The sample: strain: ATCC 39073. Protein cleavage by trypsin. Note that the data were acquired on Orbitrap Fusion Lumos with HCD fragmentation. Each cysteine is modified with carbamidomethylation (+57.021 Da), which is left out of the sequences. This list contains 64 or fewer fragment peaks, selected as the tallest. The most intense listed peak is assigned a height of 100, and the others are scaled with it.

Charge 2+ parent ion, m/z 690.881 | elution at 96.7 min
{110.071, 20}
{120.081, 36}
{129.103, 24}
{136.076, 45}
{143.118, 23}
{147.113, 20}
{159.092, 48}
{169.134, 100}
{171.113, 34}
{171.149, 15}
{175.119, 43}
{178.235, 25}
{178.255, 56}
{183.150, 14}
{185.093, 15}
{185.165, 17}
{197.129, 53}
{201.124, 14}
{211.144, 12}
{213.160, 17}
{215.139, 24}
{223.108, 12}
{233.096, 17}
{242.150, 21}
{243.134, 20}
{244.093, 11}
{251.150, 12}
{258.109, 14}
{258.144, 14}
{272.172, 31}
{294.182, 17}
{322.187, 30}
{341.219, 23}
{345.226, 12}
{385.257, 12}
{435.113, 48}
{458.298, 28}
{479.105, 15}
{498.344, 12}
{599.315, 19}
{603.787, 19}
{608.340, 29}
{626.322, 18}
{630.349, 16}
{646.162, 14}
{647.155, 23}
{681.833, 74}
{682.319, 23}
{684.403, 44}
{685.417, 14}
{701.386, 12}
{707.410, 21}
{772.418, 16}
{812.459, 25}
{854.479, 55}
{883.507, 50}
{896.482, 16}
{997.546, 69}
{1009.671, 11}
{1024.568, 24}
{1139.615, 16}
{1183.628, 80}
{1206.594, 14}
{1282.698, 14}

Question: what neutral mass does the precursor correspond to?
(m/z − 1.00728) × 2 = 1379.747 Da.

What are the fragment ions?
y1 +K at 147.113; y2 +F at 294.182; y6 at 608.340; y7 +V at 707.410; y8 +F at 854.479; y11 +DGI at 1139.615; b2 +LG at 171.113; b3 +A at 242.150; y1-H2O at 129.103; a2 at 143.118; imm F at 120.081

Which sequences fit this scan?
LGADGIFVGSGIFK
Confidence: 0.99
Alternative assignments: none close

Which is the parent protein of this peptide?
Pyridoxal 5'-phosphate synthase subunit PdxS (pdxS, Q2RMJ0), residues 229 to 242 (other genes whose proteins hold it: 1).